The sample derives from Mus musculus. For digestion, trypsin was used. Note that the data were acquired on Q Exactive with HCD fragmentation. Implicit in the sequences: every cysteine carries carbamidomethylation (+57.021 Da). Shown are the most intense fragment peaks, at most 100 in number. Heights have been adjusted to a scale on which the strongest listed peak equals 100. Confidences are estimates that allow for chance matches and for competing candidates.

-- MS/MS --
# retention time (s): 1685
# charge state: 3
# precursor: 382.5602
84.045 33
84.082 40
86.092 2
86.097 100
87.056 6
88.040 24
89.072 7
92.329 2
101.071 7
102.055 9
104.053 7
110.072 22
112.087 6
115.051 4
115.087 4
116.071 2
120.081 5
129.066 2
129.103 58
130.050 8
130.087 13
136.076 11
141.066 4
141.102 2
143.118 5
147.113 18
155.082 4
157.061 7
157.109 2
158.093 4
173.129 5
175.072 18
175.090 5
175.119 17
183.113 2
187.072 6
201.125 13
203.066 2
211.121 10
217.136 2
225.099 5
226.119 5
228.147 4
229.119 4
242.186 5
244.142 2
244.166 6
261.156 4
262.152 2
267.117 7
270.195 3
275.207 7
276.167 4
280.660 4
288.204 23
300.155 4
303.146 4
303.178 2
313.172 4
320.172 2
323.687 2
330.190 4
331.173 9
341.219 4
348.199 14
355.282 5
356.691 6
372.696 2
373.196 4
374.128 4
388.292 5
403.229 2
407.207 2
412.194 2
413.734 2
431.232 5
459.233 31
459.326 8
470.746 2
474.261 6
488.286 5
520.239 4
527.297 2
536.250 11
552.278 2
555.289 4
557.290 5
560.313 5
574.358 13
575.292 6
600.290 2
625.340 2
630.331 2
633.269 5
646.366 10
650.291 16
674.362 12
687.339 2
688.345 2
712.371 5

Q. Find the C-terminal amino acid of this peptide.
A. Lysine (K).

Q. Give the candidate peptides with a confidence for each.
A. RSSQLDALKK [99%]

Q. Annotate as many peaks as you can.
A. imm(Q-NH3) 84.045; imm(K-NH3) 84.082; imm(L/I) 86.097; imm(D) 88.040; imm(Q) 101.071; imm(R-NH3) 112.087; y1-H2O 129.103; y1-NH3 130.087; y1 147.113; b2 244.142; y2 275.207; internal LDA 300.155; a3 303.178; b3 331.173; y3 388.292; b4 459.233; y4 459.326; b5-NH3 555.289; y5 574.358; b6 687.339